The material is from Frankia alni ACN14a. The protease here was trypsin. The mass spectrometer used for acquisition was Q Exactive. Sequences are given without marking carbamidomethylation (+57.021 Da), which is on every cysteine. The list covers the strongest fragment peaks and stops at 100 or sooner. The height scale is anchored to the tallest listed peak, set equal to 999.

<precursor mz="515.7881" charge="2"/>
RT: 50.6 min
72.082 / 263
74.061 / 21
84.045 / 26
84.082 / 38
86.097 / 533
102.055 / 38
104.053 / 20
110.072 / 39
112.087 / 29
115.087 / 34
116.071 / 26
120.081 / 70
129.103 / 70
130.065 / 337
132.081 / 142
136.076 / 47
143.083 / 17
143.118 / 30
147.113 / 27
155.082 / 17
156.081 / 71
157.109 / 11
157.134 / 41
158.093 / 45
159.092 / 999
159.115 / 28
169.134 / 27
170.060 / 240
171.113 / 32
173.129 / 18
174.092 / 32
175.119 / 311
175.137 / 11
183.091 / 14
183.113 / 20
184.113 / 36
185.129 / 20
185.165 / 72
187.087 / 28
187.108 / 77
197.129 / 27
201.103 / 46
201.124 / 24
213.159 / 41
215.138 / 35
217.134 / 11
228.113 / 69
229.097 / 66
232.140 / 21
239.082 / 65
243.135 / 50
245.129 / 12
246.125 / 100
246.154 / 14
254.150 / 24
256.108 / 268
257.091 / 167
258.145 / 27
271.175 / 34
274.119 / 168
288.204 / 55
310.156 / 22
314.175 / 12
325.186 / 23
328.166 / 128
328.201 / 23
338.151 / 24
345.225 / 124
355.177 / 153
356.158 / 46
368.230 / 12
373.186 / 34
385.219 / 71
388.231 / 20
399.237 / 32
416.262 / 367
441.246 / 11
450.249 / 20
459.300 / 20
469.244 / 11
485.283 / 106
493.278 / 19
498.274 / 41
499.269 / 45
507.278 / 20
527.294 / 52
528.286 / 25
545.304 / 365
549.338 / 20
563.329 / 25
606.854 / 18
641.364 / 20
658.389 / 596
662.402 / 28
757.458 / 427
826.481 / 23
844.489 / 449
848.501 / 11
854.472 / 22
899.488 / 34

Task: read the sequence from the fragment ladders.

The neutral mass is 1029.562 Da for the 2+ precursor at m/z 515.7881.

Stepping through the y ions from the C-terminus, beginning from water plus a proton (19.018):
y1 175.119: +156.101 = R
y2 288.204: +113.085 = L/I
y3 345.225: +57.021 = G
y4 416.262: +71.037 = A
y5 545.304: +129.042 = E
y6 658.389: +113.085 = L/I
y7 757.458: +99.069 = V
y8 844.489: +87.031 = S
Gap from the last y ion to MH+: 186.08 = W

Take a proton (1.007) as the start and read the b series from the N-terminus:
b2 274.119: +273.112 = a gap that could be C(+57.02) + L/I, or S + W
b3 373.186: +99.067 = V

We match the spectrum to WSVLEAGLR, calculated mass 1029.561 Da. These steps cannot tell L from I.

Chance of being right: 0.99
What each peak is: 72.082: Imm-V | 84.045: Imm-E-18 | 86.097: Imm-L/I | 102.055: Imm-E | 112.087: Imm-R-17 | 143.118: int. GL-28 | 157.109: y1-18 | 158.093: y1-17 | 159.092: Imm-W | 159.115: int. SV-28 | 171.113: int. GL | 175.119: y1 | 185.165: int. VL-28 | 187.108: int. SV | 213.159: int. VL | 215.138: int. LE-28 | 243.135: int. LE | 246.125: a2 | 256.108: b2-18 | 271.175: y2-17 | 274.119: b2 | 288.204: y2 | 328.201: y3-17 | 345.225: y3 | 355.177: b3-18 | 373.186: b3 | 399.237: y4-17 | 416.262: y4 | 507.278: prec-17^2 | 527.294: y5-18 | 545.304: y5 | 641.364: y6-17 | 658.389: y6 | 757.458: y7 | 826.481: y8-18 | 844.489: y8